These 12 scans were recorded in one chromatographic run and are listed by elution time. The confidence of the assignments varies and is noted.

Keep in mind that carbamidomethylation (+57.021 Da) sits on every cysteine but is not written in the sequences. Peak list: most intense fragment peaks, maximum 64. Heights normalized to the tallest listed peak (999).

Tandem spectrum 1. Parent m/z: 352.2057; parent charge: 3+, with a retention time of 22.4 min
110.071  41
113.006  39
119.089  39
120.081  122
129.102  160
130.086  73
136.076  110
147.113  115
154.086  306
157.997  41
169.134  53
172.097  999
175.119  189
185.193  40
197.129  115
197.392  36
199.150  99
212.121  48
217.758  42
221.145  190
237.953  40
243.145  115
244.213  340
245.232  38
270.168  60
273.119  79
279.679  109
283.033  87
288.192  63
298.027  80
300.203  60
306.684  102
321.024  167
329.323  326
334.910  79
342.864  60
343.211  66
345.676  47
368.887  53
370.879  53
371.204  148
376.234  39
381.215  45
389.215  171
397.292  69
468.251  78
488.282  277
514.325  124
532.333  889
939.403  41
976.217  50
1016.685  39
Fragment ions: y1 +R (175.119), y3 +VD (389.215), y4 +V (488.282), b2 +NK (243.145), b3 +Q (371.204), b4 +P (468.251), y2-17 (273.119), a3 (343.211)
ID: NKQPVVVDR
Conf.: high
Lower-ranked matches: n/a
Bond coverage: 6 of 8
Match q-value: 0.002
Taxon: Entamoeba histolytica

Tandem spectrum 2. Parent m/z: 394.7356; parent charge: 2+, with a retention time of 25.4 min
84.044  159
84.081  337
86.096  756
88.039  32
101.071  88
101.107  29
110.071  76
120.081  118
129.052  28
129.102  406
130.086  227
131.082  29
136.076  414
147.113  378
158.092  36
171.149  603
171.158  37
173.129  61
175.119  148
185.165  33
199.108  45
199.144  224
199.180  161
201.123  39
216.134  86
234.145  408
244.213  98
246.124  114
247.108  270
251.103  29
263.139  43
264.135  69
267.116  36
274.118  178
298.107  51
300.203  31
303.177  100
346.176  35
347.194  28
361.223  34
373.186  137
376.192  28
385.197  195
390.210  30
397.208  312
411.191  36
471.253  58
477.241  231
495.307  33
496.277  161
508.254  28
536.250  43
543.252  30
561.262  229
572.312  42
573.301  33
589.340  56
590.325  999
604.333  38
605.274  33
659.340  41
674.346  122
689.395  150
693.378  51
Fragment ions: y1 +R (175.119), y3 +NT (390.210), y4 +S (477.241), y5 +L (590.325), y6 +V (689.395), b2 +VV (199.144), y1-17 (158.092), y3-17 (373.186), y5-18 (572.312), y5-17 (573.301), b5-17 (496.277), a2 (171.149), immonium L/I (86.096)
ID: VVLSNTR
Conf.: high
Lower-ranked matches: n/a
Bond coverage: 5 of 6
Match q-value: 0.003

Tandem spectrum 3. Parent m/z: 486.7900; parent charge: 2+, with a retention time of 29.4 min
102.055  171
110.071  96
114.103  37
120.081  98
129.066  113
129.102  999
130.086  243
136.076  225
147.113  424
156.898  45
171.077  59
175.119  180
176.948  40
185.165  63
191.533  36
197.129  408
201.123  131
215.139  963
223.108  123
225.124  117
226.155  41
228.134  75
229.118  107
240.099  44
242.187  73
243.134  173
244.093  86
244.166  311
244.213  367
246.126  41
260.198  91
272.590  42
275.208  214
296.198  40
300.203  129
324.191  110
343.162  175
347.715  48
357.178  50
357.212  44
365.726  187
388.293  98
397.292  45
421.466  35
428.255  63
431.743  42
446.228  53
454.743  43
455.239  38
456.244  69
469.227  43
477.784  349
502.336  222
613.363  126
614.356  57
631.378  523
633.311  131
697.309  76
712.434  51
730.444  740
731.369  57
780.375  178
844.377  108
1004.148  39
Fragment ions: y1 +K (147.113), y2 +K (275.208), y3 +L (388.293), y4 +N (502.336), y5 +E (631.378), y6 +V (730.444), y6^2 (365.726), b2 +EI (243.134), y1-18 (129.102), y1-17 (130.086), y5-18 (613.363), y5-17 (614.356), y6-18 (712.434), y6-17^2 (357.212), b2-18 (225.124), b3-18 (324.191), a1 (102.055), a2 (215.139), precursor-18^2 (477.784), int(VE-28) (201.123), int(NL) (228.134), int(VE) (229.118), int(LK) (242.187), int(EN) (244.093), int(VEN) (343.162), int(ENL) (357.178), int(IVEN) (456.244)
ID: EIVENLKK
Conf.: moderate
Lower-ranked matches: EIVENIKK (very low)
The sequence fits with Ile and with Leu.

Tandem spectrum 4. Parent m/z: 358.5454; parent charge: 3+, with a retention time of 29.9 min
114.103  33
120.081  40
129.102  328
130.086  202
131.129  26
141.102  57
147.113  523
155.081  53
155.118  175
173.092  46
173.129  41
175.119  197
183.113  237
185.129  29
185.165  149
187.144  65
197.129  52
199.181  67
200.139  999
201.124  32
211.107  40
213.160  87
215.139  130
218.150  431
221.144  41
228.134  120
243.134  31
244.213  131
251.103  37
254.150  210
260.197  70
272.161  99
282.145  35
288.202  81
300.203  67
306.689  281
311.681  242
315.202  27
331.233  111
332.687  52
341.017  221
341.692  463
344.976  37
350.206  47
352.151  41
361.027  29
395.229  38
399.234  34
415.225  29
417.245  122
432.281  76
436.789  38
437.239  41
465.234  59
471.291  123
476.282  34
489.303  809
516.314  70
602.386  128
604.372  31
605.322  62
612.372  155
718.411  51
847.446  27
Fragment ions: y1 +K (147.113), y4 +NSK (476.282), y5 +E (605.322), y6 +I (718.411), y7 +E (847.446), y1-18 (129.102), y1-17 (130.086), y7-18^2 (415.225), a2 (199.181)
ID: IIEIENSKK
Conf.: very low
Lower-ranked matches: EIKQISIDK (very low)
Different peptides fit this precursor.

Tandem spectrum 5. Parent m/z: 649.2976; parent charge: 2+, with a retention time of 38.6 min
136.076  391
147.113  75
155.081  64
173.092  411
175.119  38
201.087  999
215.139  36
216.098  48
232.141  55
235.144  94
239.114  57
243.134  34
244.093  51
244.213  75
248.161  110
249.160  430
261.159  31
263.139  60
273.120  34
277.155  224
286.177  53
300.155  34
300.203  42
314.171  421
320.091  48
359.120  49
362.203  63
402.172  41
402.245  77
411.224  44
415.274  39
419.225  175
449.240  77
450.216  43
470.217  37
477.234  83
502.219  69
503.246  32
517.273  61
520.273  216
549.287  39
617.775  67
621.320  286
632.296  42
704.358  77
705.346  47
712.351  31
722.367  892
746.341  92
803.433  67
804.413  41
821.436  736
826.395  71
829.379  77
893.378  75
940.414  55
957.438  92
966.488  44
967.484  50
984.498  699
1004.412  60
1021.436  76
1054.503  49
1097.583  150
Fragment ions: y1 +R (175.119), y2 +G (232.141), y4 +GI (402.245), y5 +D (517.273), y6 +D (632.296), y7 +N (746.341), y8 +M[Oxidation] (893.378), y9 +Q (1021.436), b2 +YI (277.155), y8-64 (829.379), y9-64 (957.438), y9-17 (1004.412), y9-18^2 (502.219), a2 (249.160), immonium Y (136.076)
ID: YIQM[Oxidation]NDDGIGR
Conf.: high
Lower-ranked matches: n/a
Bond coverage: 8 of 10
Further peaks fit a co-eluting peptide: AEIYVTTTGNTK (2+, m/z 649.34): y1 (147.113), b2 (201.087), y2 (248.161), b3 (314.171), y3 (362.203), y4 (419.225), b4 (477.234), y5 (520.273), y6 (621.320), y7 (722.367), y8 (821.436), y9 (984.498), y10 (1097.583)

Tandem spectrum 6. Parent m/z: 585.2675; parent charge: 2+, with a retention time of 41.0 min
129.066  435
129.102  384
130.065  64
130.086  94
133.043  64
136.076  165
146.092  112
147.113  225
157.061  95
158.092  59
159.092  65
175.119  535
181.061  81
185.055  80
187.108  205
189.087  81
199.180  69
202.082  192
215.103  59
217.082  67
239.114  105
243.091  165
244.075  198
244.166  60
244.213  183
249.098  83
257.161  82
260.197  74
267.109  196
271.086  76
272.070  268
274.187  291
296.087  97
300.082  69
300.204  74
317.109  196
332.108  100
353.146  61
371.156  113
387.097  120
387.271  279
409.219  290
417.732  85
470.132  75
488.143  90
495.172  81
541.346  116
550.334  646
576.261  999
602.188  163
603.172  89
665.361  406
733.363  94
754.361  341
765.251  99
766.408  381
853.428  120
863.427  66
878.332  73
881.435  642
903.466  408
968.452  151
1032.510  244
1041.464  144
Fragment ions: y1 +R (175.119), y2 +V (274.187), y3 +I (387.271), y4 +Y (550.334), y5 +D (665.361), y6 +T (766.408), y7 +D (881.435), y8 +C (1041.464), y1-17 (158.092), y2-17 (257.161), y7-18 (863.427), b2-18 (271.086), b2-17 (272.070), b3-17 (387.097), b4-17 (488.143), b5-18 (602.188), b5-17 (603.172), b6-18 (765.251), b7-18 (878.332), precursor-18^2 (576.261), int(DT-28) (189.087), int(DT) (217.082), int(DTD) (332.108), int(DTDY) (495.172), immonium C(cam) (133.043), immonium Y (136.076)
ID: QCDTDYIVR
Conf.: very high
Lower-ranked matches: n/a
Bond coverage: 8 of 8
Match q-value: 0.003
Taxon: Entamoeba histolytica

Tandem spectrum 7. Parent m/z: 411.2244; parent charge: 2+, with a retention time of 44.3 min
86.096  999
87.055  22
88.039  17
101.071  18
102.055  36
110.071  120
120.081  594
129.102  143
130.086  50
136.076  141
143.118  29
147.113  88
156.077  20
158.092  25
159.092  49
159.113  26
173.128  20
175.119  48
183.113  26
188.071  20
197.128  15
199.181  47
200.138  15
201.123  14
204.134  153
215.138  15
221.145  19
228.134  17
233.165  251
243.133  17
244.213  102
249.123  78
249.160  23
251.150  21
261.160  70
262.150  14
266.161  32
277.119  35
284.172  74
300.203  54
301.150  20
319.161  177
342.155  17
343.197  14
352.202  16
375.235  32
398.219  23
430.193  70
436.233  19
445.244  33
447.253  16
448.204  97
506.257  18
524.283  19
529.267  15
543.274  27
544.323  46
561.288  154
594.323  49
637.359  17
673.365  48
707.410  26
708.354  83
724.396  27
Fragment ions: no assignments
ID: unknown

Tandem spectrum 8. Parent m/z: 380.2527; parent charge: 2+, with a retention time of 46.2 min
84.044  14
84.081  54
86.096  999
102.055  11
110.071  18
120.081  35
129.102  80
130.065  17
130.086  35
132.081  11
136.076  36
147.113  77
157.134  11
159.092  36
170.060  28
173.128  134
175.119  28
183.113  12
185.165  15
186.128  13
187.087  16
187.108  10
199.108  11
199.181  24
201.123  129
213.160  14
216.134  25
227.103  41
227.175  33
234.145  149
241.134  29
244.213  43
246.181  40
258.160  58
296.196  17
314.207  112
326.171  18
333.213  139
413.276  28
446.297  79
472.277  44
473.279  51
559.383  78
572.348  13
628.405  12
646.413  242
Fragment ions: y1 +K (147.113), y2 +S (234.145), y3 +V (333.213), y4 +I (446.297), y5 +I (559.383), y6 +S (646.413), b2 +IS (201.123), b3 +I (314.207), y1-18 (129.102), y1-17 (130.086), y2-18 (216.134), y6-18 (628.405), b2-18 (183.113), b3-18 (296.196), a2 (173.128), int(IV-28) (185.165), int(VS) (187.108), int(II-28) (199.181), int(IV) (213.160), int(II) (227.175), int(SIIV) (413.276), immonium K-17 (84.081), immonium L/I (86.096)
ID: ISIIVSK
Conf.: high
Lower-ranked matches: n/a
Bond coverage: 6 of 6
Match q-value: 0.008
Taxon: Entamoeba histolytica

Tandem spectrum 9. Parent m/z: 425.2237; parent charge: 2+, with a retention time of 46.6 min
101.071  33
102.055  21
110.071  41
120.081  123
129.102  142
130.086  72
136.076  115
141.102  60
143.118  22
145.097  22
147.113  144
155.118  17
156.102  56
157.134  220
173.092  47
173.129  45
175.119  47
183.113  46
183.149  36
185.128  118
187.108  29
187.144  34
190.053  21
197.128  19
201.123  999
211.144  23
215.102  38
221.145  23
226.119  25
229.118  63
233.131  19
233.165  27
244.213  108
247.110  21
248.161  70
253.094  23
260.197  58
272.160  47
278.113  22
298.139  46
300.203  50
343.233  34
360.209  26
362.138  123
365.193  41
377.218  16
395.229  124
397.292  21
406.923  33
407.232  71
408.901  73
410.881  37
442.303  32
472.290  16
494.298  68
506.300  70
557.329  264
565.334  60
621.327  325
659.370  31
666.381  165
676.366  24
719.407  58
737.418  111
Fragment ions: y1 +K (147.113), y2 +I (260.197), y3 +M[Oxidation] (407.232), y4 +V (506.300), y5 +D (621.327), b2 +DI (229.118), y1-18 (129.102), y1-17 (130.086), y3-64 (343.233), y4-64 (442.303), y5-64 (557.329), a2 (201.123), int(DVM[Oxidation]) (362.138)
ID: DIDVM[Oxidation]IK
Conf.: high
Lower-ranked matches: n/a
Bond coverage: 5 of 6
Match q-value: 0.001
Taxon: Entamoeba histolytica
Further peaks fit a co-eluting peptide: LATAVFTK (2+, m/z 425.76): b2 (185.128), y2 (248.161), y3 (395.229), y4 (494.298), y5 (565.334), y6 (666.381), y7 (737.418)

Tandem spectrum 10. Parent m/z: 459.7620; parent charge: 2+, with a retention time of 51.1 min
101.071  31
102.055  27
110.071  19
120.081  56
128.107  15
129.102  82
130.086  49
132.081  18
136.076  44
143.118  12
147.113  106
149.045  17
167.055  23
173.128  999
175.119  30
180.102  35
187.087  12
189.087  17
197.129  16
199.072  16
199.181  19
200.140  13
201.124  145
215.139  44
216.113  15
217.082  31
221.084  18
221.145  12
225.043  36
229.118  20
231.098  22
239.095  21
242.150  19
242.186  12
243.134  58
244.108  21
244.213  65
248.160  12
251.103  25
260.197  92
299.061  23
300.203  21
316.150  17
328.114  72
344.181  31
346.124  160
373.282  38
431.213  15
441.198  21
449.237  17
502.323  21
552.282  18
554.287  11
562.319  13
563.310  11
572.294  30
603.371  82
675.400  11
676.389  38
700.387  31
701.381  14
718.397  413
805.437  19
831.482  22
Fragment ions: y1 +K (147.113), y2 +I (260.197), y3 +L (373.282), y4 +E (502.323), y5 +T (603.371), y6 +D (718.397), y7 +L (831.482), b2 +SL (201.124), b3 +D (316.150), y1-18 (129.102), y1-17 (130.086), y2-18 (242.186), y6-18 (700.387), a2 (173.128), int(DT-28) (189.087), int(DT-18) (199.072), int(EL-28) (215.139), int(DT) (217.082), int(LD) (229.118), int(TE) (231.098), int(EL) (243.134), int(DTE-18) (328.114), int(TEL) (344.181), int(DTE) (346.124), immonium E (102.055)
ID: SLDTELIK
Conf.: very high
Lower-ranked matches: n/a
Bond coverage: 7 of 7
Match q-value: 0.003
Taxon: Entamoeba histolytica

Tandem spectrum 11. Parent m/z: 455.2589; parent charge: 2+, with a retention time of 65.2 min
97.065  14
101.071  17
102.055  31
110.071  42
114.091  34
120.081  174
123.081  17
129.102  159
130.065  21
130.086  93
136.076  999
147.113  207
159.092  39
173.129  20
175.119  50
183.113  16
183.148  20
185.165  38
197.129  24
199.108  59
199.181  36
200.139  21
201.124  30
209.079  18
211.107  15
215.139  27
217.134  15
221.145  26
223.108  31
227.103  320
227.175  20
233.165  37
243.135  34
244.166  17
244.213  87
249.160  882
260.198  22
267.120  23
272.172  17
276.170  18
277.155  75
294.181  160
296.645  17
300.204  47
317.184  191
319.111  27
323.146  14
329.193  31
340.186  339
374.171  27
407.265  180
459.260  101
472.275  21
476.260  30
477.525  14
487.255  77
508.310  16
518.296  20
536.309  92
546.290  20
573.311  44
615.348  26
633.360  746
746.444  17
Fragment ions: y1 +K (147.113), y2 +F (294.181), y3 +L (407.265), y4 +E (536.309), y5 +P (633.360), y5^2 (317.184), y6 +I (746.444), b2 +YI (277.155), y1-18 (129.102), y1-17 (130.086), y2-18 (276.170), y4-18 (518.296), y5-18 (615.348), a2 (249.160), int(PE-28) (199.108), int(EL-28) (215.139), int(PE) (227.103), int(EL) (243.135), int(IPE) (340.186), int(PELF) (487.255), immonium E (102.055), immonium F (120.081), immonium Y (136.076)
ID: YIPELFK
Conf.: high
Lower-ranked matches: n/a
Bond coverage: 6 of 6
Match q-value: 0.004

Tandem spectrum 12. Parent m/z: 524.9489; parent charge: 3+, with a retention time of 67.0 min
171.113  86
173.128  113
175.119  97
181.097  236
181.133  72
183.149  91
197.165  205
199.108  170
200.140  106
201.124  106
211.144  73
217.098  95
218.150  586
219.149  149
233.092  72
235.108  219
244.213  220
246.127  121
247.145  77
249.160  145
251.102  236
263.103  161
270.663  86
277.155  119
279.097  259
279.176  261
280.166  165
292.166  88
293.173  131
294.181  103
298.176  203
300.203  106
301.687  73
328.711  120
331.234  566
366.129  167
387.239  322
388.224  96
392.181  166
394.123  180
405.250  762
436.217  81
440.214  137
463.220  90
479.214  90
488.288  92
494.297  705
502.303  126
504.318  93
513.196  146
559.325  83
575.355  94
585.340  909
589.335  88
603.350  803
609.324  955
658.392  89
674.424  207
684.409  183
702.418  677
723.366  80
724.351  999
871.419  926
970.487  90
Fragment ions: no assignments
ID: no confident match

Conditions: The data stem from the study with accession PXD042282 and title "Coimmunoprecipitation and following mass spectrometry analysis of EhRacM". Sample origin: Entamoeba histolytica HM-1:IMSS. Conditions of this sample: strain: HM-1:IMSS; material: trophozoites; genotype: HA-EhRacM overexpression; treatment: DSP crosslinking; medium: BIS medium; extract: anti-HA co-immunoprecipitation eluate. Enzyme: trypsin. The peptides were measured on Orbitrap Fusion Lumos.